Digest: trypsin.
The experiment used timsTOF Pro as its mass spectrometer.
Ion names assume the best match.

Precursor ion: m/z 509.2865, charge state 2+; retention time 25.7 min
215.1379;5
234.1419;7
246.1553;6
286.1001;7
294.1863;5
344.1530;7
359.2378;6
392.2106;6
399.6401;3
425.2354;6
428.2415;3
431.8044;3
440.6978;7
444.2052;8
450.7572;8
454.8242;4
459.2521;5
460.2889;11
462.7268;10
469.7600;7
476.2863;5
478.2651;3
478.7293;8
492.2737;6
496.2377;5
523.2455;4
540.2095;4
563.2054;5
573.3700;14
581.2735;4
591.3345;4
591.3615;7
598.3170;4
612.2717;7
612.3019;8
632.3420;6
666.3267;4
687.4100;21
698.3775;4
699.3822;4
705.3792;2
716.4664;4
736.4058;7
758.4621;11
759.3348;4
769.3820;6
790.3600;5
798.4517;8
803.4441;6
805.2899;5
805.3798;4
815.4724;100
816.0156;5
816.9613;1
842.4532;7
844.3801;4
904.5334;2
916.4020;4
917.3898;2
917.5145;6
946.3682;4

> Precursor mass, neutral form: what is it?
That works out to 1016.558 Da: (m/z − 1.00728) × 2.

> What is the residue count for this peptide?
Length: 10 residues.

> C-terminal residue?
Arginine [R].

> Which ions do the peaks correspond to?
246.1553: y(2) +AR, 359.2378: y(3) +I, 460.2889: y(4) +T, 573.3700: y(5) +I, 687.4100: y(6) +N, 758.4621: y(7) +A, 815.4724: y(8) +G, 798.4517: y(8)-NH3, 344.1530: internal TGAN

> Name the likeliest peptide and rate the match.
TTGANITIAR
Probability correct: 99%

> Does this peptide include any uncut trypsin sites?
Zero.

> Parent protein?
TonB-linked outer membrane protein, SusC/RagA family (SAMN05444388_10710, A0A1M5QGJ0), residues 377 to 386.

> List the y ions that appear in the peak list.
y2, y3, y4, y5, y6, y7 and y8.

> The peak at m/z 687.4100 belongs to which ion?
m/z 687.4100 represents y(6), namely the last 6 residues (NITIAR), charge 1+.